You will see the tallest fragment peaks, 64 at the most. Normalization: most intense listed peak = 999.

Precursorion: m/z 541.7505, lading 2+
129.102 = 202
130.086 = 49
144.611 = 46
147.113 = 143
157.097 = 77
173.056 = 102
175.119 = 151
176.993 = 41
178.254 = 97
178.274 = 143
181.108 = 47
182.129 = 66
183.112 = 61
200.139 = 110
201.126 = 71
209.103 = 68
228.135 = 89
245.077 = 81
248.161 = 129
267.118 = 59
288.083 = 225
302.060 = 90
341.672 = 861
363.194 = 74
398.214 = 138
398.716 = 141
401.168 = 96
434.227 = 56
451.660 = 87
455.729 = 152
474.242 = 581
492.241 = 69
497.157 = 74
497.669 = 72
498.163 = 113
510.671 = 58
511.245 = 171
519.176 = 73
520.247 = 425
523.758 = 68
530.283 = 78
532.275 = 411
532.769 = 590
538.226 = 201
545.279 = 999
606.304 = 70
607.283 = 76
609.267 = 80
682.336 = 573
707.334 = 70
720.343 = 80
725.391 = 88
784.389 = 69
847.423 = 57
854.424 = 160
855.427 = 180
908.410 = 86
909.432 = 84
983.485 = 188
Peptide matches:
1. [Carbamyl]-EDIHAGGGGAR (prob. 90%)
Modifications: carbamylation on the N-terminus | Error: -3.4 ppm | Matched intensity: 46% | Bond coverage: 6 of 10 | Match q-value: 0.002 | Taxon: Mus musculus
What each peak is: 173.056 b1 | 175.119 y1 | 181.108 int HA-28 | 209.103 int HA | 288.083 b2 | 341.672 y8^2+ | 398.214 y9^2+ | 398.716 y9^2+ isotope | 401.168 b3 | 455.729 y10^2+ | 474.242 y6 | 538.226 b4 | 545.279 y7 | 609.267 b5 | 682.336 y8

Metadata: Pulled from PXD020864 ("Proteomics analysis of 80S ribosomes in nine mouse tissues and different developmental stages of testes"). Species of origin: Mus musculus. Recorded for this sample: material: testis; time: 4 weeks postnatal; extract: 80S ribosome (monosome) proteins. For digestion, trypsin was used. Fragment spectra were generated by HCD and measured on Orbitrap Fusion Lumos.